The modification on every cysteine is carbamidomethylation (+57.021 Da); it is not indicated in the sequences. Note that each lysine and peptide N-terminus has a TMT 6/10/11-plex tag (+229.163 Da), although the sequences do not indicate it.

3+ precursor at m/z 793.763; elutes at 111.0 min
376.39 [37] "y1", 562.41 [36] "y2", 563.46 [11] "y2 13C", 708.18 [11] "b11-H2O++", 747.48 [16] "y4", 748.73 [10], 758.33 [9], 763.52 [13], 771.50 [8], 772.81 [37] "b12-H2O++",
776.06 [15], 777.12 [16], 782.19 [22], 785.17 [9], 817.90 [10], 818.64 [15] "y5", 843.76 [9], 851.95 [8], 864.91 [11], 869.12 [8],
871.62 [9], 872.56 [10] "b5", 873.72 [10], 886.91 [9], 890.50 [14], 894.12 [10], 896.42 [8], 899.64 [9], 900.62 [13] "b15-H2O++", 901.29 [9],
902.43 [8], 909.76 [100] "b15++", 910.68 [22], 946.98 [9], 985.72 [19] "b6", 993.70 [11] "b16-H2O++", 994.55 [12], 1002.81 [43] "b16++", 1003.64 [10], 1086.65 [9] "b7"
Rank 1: NTQWLLTSGTTEANAWK - 90%
Chemical formula: C101[13C]8H169N25[15N]2O32
Share of listed intensity explained: 56%
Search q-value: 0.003
Protein: Streptavidin (P22629)
Precursor neutral mass: 2378.267 Da

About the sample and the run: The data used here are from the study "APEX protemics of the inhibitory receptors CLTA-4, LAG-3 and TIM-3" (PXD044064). The sample was taken from Mus musculus. Enzyme used for proteolysis: trypsin. How were the spectra acquired? On Orbitrap Fusion, using CID. Fragment m/z values are accurate only to about 0.5.